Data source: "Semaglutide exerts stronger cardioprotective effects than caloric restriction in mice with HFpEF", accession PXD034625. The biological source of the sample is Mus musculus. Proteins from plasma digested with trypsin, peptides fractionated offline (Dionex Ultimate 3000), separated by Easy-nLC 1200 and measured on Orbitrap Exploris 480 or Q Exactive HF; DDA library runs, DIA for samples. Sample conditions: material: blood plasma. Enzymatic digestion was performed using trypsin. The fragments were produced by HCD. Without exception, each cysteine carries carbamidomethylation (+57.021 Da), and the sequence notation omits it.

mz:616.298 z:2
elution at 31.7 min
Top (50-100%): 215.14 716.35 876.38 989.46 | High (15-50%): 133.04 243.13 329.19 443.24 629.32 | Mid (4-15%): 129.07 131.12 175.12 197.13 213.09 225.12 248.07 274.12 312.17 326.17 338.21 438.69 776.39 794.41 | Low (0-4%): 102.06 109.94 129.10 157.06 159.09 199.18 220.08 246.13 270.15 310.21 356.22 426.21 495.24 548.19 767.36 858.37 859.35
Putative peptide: EIICSWNPGR
ID confidence: very high, 99%
PTMs: only the fixed ones
Theoretical neutral mass: 1230.5815 Da
Explained intensity: 89%
Source protein: Leukemia inhibitory factor receptor (Lifr, P42703)
Location: 343-352
Taxon: Mus musculus
Observed mass: 1230.581 Da
Stretches of unproven order: E1-I2, P8-G9
Annotation: 175.12 = y1, 329.19 = y3, 443.24 = y4, 629.32 = y5, 716.35 = y6, 876.38 = y7, 438.69 = y7++, 989.46 = y8, 495.24 = y8++, 243.13 = b2, 356.22 = b3, 312.17 = y3-NH3, 426.21 = y4-NH3, 858.37 = y7-H2O, 859.35 = y7-NH3, 225.12 = b2-H2O, 338.21 = b3-H2O, 102.06 = a1, 215.14 = a2, 220.08 = int. CS-CO, 246.13 = int. IC-CO, 248.07 = int. CS, 274.12 = int. IC, 548.19 = int. CSWN, 133.04 = C(cam) immonium, 159.09 = W immonium